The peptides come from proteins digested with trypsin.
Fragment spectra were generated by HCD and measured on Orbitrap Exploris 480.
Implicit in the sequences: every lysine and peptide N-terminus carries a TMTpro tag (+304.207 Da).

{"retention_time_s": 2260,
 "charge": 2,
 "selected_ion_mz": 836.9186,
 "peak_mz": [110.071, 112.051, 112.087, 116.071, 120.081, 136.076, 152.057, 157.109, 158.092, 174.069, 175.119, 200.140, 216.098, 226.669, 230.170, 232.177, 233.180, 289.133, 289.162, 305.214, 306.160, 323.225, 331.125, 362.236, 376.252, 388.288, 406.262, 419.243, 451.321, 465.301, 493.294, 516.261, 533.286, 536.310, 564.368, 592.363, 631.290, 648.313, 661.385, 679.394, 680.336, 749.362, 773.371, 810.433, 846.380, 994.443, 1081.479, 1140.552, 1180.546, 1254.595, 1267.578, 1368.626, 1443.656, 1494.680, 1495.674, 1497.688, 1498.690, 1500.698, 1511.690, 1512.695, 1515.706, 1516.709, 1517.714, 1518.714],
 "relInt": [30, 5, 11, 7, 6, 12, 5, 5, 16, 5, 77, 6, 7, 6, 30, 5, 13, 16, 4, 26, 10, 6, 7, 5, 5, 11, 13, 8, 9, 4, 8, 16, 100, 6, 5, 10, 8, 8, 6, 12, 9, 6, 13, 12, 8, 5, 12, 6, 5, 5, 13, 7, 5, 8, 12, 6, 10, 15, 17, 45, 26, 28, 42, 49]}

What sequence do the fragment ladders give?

The precursor at m/z 836.9186 with charge 2+ has a neutral mass of 1671.823 Da.

y series, C-terminal end first, starting from the mass of water plus a proton (19.018):
y1 175.119: +156.101 = R
y2 306.160: +131.041 = M
y3 419.243: +113.083 = L/I
y4 533.286: +114.043 = N
y5 648.313: +115.027 = D
y6 749.362: +101.049 = T
y8 994.443: +245.081 = a gap (could be M + N, in either order)
y9 1081.479: +87.036 = S
y10 1180.546: +99.067 = V
y11 1267.578: +87.032 = S
Difference between MH+ and the last y ion: 405.25 = T with the terminal +304.21

b series read N-terminus first; origin at a proton (1.007):
b1 406.262: +405.255 = T with the terminal +304.21
b2 493.294: +87.032 = S
b3 592.363: +99.069 = V
b4 679.394: +87.031 = S
b5 810.433: +131.039 = M
b(n) 1140.552: +330.119 = a gap that this step does not resolve
b(n) 1254.595: +114.043 = N
How far from the last b ion to MH+ minus water? 400.22 = a gap that this step does not resolve

Across the two ladders, b 810.433 to the complement of y 749.362: 114.04 = N

Assigned peptide TSVSMNTDNLMR, theoretical mass 1671.824 Da. The masses do not tell L from I, so that choice is not read from the ladders.

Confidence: almost certain, 99%
What each peak is: [(112.09, "imm R-NH3"), (157.11, "y1-H2O"), (158.09, "y1-NH3"), (175.12, "y1"), (216.10, "internal-NT"), (289.13, "y2-NH3"), (305.21, "whole tag"), (306.16, "y2"), (331.13, "internal-NTD"), (406.26, "b1"), (419.24, "y3"), (465.30, "a2"), (493.29, "b2"), (516.26, "y4-NH3"), (533.29, "y4"), (564.37, "a3"), (592.36, "b3"), (631.29, "y5-NH3"), (648.31, "y5"), (661.39, "b4-H2O"), (679.39, "b4"), (749.36, "y6"), (810.43, "b5"), (846.38, "y7-NH3"), (994.44, "y8"), (1081.48, "y9"), (1140.55, "b8"), (1180.55, "y10"), (1254.60, "b9"), (1267.58, "y11")]